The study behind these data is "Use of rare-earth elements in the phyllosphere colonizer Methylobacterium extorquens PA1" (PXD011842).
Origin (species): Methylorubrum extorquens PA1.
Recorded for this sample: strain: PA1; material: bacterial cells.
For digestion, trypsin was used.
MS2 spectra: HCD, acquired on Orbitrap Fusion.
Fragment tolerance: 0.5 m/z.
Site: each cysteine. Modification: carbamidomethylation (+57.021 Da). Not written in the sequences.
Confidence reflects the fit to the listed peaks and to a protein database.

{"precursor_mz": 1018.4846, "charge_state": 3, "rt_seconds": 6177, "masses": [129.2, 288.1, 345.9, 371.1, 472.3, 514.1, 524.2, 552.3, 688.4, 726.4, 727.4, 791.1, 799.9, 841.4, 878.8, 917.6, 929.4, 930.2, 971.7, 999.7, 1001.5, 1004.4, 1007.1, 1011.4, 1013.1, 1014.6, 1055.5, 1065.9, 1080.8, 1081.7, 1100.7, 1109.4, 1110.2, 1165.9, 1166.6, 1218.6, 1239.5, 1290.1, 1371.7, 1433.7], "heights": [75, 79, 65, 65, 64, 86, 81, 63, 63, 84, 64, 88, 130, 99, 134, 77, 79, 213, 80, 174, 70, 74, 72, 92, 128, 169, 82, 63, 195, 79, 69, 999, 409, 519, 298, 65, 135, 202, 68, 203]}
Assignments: y8 999.7 | y13 2+ 799.9 | y15 2+ 930.2 | y18 2+ 1080.8 | y21 2+ 1239.5 | y22 2+ 1290.1 | y1-H2O 129.2 | b20 2+ or y19 2+ 1109.4 | b21 2+ or y20 2+ 1165.9
Top candidate: STNGDTFLGGEDFDN[+0.9840]RVVEYLTAEFKK
P(correct): 0.50
Observed mass: 3052.432 Da